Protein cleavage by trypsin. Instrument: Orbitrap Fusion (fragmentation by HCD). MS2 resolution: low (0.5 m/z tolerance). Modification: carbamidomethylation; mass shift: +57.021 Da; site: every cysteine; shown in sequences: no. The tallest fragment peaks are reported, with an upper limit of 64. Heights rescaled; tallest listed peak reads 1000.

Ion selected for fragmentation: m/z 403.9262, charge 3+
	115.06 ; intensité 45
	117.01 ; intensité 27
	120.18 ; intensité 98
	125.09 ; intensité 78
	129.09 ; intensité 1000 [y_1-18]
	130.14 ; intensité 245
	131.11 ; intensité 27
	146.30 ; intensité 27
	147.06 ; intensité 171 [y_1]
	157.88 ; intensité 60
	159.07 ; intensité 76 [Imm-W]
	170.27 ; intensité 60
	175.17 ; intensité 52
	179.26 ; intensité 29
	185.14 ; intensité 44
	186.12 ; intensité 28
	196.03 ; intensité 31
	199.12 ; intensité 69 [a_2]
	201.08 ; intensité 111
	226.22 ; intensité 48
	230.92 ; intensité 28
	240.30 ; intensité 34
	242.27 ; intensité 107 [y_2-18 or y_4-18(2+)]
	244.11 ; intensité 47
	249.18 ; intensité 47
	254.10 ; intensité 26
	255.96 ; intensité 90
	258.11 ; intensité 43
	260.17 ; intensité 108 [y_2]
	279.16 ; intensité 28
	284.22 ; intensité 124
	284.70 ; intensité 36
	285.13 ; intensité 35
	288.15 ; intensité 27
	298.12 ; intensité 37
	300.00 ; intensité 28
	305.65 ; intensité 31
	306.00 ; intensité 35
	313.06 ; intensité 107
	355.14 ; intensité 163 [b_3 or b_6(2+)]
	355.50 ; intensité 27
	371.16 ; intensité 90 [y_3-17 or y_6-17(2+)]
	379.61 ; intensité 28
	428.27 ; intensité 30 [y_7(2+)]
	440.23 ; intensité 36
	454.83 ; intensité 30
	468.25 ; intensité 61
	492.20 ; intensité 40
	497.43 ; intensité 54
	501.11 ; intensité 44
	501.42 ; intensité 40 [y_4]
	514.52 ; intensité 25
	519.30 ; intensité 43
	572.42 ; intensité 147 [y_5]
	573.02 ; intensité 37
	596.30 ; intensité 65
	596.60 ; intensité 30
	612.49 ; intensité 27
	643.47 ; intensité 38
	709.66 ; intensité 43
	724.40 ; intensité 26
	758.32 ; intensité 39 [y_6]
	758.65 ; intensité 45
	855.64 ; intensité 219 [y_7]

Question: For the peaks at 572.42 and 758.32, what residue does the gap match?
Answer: The step is 185.90; tryptophan (W) has residue mass 186.08 and matches it.

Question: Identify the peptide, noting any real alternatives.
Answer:
#1 LLKPWALQIK (confident)

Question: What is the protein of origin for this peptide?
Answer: Non-specific serine/threonine protein kinase (AB1Y20_014301, A0AB34IFE2), residues 1585 to 1594.

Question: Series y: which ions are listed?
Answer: y1, y2, y4, y5, y6 and y7.